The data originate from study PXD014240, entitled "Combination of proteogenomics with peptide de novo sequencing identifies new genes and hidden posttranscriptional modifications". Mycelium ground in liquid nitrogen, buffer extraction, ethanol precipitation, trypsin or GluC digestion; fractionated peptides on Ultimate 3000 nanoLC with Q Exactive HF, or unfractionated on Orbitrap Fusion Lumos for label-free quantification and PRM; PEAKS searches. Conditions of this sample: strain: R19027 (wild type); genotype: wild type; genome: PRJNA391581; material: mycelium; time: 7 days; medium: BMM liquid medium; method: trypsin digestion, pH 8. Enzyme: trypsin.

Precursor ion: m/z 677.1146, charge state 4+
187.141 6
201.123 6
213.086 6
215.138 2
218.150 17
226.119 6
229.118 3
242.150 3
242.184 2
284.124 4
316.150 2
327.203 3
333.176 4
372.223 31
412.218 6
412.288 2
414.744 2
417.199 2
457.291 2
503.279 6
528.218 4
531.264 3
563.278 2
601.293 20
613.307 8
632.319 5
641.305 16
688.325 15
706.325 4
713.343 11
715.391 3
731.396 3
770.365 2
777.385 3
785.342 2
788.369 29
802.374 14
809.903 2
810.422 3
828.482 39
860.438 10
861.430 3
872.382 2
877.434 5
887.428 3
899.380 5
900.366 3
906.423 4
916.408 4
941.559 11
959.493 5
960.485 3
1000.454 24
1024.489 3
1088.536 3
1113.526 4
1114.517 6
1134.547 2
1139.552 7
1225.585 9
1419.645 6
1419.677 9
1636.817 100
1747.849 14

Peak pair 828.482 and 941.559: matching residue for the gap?
Measured gap 113.077 versus residue mass 113.084: a match to leucine or isoleucine (L/I).

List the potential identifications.
LKGITSLDLQPGEKHEVEVEGLDAK
Confidence: confident

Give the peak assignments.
{"y15": 1636.817, "b8": 828.482, "y2": 218.150, "y16-NH3": 1747.849, "b9": 941.559, "y8": 860.438, "y11": 1225.585, "y11 2+": 613.307, "y5": 503.279, "internal QP": 226.119, "y2-NH3": 201.123, "internal IT-CO": 187.141, "internal PGEK": 412.218, "y9": 959.493, "y6": 632.319, "internal PGE": 284.124, "y3": 333.176, "internal LD": 229.118, "y7": 731.396, "y10": 1088.536, "internal LQ": 242.150, "y15-H2O 2+": 809.903, "internal TSLD": 417.199, "internal IT": 215.138, "b2": 242.184, "b8 2+": 414.744, "b4": 412.288, "y3-NH3": 316.150}
Likely interfering peptide: FQDHIFPDINNSGGDPQK/3 at m/z 676.99, with y3 372.223, b4 528.218, y6 601.293, b5 641.305, y7 688.325, b6 788.369, y9 916.408, b8 1000.454, b9 1113.526